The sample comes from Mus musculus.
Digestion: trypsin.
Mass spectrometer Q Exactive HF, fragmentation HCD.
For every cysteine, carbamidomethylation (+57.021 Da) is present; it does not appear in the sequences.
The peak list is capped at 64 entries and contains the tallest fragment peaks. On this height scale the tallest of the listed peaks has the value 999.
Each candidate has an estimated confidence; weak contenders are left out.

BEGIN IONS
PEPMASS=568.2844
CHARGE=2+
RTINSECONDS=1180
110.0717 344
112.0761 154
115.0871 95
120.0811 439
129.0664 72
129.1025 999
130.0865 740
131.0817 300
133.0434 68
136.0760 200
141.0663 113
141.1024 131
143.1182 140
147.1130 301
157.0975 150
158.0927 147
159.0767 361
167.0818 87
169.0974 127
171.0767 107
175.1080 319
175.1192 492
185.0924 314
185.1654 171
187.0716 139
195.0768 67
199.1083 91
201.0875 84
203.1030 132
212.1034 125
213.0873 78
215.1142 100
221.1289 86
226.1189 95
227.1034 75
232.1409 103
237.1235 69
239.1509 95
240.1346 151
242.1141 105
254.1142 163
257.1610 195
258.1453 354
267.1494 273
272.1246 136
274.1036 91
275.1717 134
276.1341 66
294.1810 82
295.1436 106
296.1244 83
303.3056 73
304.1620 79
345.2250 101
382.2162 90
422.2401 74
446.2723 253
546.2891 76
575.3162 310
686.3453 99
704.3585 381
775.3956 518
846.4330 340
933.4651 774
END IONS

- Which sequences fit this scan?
  TTSAAEETIGR 0.99

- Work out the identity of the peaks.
  933.47: y9
775.40: y7
175.12: y1
704.36: y6
846.43: y8
175.11: a2
185.09: b2-H2O
575.32: y5
446.27: y4
158.09: y1-NH3
272.12: b3-H2O
203.10: b2
232.14: y2
345.23: y3
215.11: y2-NH3
686.35: y6-H2O